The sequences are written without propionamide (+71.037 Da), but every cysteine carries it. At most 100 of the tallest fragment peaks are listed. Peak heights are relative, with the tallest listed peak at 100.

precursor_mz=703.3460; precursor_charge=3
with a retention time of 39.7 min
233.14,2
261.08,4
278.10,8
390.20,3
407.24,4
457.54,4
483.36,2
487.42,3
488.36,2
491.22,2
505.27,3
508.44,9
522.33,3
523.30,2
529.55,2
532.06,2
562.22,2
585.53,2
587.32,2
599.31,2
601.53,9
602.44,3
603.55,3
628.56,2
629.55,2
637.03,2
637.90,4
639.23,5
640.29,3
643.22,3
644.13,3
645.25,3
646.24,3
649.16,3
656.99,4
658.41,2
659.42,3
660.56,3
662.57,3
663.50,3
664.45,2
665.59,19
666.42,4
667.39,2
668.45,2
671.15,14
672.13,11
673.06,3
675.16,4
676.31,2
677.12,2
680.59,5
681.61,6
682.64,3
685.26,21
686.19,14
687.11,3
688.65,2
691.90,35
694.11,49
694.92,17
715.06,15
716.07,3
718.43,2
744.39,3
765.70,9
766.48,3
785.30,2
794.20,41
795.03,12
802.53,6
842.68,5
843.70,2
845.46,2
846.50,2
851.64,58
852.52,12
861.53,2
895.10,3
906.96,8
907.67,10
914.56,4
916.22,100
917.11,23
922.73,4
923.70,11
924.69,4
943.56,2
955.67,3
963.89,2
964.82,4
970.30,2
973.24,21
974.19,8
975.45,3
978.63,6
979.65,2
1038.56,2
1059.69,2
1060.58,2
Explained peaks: y8 914.56, y9++ +T 508.44, y11++ +SV 601.53, y12++ +Q 665.59, y13++ +V 715.06, y14++ +T 765.70, y15++ +G 794.20, y16++ +D 851.64, y17++ +E 916.22, y18++ +N 973.24, b2 +YN 278.10, b3 +E 407.24, y6-H2O 685.26, y17-H2O++ 906.96, b13-H2O++ 694.11
Potential peptides:
* YNEDGTVQSVTPNREGITK: 0.99
PTMs: none
Elemental formula: C88H142N26O34
Calculated monoisotopic mass: 2107.0182 Da
Share of listed intensity explained: 50%
Bonds covered: 10 of 18
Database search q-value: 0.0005
Protein match: Radical SAM-superfamily protein (CD630_11580, Q18B18)
Location: 212-230
Order taken from the database: S9-V10, P12-K19

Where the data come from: Biological source: Clostridioides difficile 630. The protein sample was treated with trypsin for digestion. Peptides were fragmented with CID and the spectra were recorded on LTQ Orbitrap Velos. Low-resolution MS/MS; allow 0.5 m/z on fragment masses.